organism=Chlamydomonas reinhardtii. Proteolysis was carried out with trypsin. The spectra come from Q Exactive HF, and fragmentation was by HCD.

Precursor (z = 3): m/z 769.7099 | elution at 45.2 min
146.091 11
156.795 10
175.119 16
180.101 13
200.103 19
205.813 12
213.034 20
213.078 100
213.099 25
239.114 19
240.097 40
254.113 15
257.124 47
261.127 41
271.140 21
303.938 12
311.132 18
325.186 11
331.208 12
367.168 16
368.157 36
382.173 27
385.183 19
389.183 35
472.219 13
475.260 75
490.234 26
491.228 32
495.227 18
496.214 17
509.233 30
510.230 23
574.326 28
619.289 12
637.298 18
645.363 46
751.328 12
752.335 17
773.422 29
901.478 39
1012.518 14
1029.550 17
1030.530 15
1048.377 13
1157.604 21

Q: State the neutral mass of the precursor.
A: 2306.108 Da = 3 × (m/z − 1.00728).

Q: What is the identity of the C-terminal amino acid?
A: Arginine (R).

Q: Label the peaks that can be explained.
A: 175.119 y1, 331.208 y3, 475.260 y5, 574.326 y6, 645.363 y7, 773.422 y8, 901.478 y9, 1029.550 y10, 1157.604 y11, 254.113 b3, 382.173 b4, 510.230 b5, 1012.518 y10-NH3, 271.140 internal AAQ, 385.183 internal QQQ

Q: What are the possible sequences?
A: [Gln->pyro-Glu]-QAAQQQQQQQQQQQAVGSGVR 0.99

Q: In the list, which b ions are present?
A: b3, b4 and b5.

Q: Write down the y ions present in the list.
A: y1, y3, y5, y6, y7, y8, y9, y10 and y11.

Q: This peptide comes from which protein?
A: TIR domain-containing protein (CHLRE_01g033000v5, A0A2K3E6V3), residues 1466 to 1486.